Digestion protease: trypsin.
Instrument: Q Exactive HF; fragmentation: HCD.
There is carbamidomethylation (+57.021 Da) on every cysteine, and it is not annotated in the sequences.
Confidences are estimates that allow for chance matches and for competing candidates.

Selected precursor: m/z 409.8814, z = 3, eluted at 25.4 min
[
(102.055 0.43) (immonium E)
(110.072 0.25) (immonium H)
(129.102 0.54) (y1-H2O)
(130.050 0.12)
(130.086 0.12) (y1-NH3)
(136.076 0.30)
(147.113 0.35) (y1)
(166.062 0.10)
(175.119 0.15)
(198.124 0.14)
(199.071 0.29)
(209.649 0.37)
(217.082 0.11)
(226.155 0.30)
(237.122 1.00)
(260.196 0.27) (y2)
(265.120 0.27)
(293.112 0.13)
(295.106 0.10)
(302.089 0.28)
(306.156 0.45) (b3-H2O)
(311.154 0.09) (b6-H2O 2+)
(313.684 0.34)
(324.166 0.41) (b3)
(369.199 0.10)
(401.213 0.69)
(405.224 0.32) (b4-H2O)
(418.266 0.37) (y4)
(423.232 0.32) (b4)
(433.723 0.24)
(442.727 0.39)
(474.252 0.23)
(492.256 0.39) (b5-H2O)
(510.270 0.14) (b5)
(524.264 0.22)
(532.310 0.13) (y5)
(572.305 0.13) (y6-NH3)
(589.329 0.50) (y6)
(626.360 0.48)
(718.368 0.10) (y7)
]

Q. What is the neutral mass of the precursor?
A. With 1.00728 as the proton mass, (m/z − 1.00728) × 3 = 1226.622 Da.

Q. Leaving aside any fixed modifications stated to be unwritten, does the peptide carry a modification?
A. No modification to report.

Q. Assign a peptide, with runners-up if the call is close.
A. VHSVSEGNGTLK
Probability correct: 99%

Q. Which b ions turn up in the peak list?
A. b3, b4 and b5.

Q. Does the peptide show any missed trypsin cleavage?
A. None.